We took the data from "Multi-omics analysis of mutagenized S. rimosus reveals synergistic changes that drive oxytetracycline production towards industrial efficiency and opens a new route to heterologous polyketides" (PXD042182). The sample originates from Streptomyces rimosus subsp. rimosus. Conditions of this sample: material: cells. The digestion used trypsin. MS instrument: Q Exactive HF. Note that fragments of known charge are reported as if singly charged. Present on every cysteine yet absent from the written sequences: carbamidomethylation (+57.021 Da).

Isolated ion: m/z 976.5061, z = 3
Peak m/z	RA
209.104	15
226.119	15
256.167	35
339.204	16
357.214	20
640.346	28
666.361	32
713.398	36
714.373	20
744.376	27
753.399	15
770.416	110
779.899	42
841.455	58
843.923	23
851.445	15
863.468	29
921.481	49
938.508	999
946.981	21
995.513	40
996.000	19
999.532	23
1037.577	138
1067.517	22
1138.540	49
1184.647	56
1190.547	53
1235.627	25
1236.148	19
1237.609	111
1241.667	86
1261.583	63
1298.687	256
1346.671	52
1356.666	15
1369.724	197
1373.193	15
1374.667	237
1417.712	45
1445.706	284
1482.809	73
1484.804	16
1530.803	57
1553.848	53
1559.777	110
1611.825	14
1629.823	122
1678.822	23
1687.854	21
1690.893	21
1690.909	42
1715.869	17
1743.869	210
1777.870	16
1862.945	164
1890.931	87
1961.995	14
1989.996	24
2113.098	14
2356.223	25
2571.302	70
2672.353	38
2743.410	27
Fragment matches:
- y10, 938.508
- b14, 1445.706
- y14, 1298.687
- b13, 1374.667
- b18, 1743.869
- y15, 1369.724
- a19, 1862.945
- y11, 1037.577
- b16, 1629.823
- b12, 1237.609
- y8, 770.416
- b19, 1890.931
- y13, 1241.667
- y16, 1482.809
- y26, 2571.302
- y9, 841.455
- y12, 1184.647
- y17, 1553.848
- a13, 1346.671
- b11, 1138.540
- y10-NH3, 921.481
- a14, 1417.712
- b15²⁺, 779.899
- y18, 1690.909
- b20²⁺, 995.513
- y27, 2672.353
- y7, 713.398
- b3, 256.167
- y28, 2743.410
- y25²⁺, 1235.627
- b20, 1989.996
- b17²⁺, 843.923
- y21²⁺, 999.532
- b4, 357.214
- a18, 1715.869
- b4-H2O, 339.204
- internal HA, 209.104
- internal PAG, 226.119
- b13-H2O, 1356.666
- b16-H2O, 1611.825
- y22, 2113.098
Putative IDs:
1) LAATTDEIDHAVHALAGGFVPAGPSGSPLR (0.99)
Chemical formula: C129H203N37O41
Theoretical neutral mass: 2926.4937 Da
Precursor error: +0.9 ppm
Residues the ladder does not order: L1-A2, D6-I8, H10-A11, P24-R30